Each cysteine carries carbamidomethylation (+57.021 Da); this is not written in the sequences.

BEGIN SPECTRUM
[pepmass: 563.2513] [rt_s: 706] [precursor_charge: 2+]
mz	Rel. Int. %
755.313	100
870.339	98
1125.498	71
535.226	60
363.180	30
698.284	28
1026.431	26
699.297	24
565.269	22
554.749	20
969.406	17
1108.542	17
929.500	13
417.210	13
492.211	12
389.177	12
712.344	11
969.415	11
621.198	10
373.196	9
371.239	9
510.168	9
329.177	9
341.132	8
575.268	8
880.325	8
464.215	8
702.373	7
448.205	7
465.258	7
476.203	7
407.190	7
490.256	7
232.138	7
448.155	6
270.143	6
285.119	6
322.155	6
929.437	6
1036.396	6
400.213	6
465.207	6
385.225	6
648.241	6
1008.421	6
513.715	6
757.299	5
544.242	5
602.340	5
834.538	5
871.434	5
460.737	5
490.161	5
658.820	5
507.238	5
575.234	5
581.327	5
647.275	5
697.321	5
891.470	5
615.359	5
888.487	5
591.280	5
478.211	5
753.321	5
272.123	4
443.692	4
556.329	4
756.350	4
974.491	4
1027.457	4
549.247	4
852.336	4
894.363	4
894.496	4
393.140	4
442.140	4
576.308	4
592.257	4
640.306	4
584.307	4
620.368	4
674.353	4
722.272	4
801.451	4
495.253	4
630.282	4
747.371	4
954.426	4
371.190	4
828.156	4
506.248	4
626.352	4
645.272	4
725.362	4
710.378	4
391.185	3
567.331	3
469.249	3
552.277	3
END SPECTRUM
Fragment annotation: 232.138: y2 +GR, 363.180: y3 +M, 478.211: y4 +D, 535.226: y5 +G, 698.284: y6 +Y, 755.313: y7 +G, 870.339: y8 +D, 969.406: y9 +V, 1026.431: y10 +G, 513.715: y10²⁺, 371.190: b4, 591.280: b6 +GY, 894.363: b9 +GDM, 341.132: y6-NH3²⁺, 852.336: y8-H2O, 476.203: y9-H2O²⁺, 1008.421: y10-H2O, 630.282: b7-H2O, 1125.498: parent, 272.123: int GVD, 393.140: int DGYG
Top hit: VGVDGYGDMGR (prob. 99%)
PTMs: none | Formula: C46H72N14O17S | Theoretical neutral mass: 1124.4921 Da | Precursor error: -3.6 ppm | Share of listed intensity explained: 49% | Protein's organism: Saccharomyces cerevisiae | Measured neutral mass: 1124.488 Da | Stretches of unproven order: G10-R11

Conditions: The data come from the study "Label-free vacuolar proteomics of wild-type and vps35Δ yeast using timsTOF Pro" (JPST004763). Biological source: Saccharomyces cerevisiae. Recorded for this sample: strain: BY4741; material: isolated vacuoles; genotype: wild type; time: stationary phase. The protein sample was treated with trypsin for digestion. The instrument in this experiment was timsTOF Pro.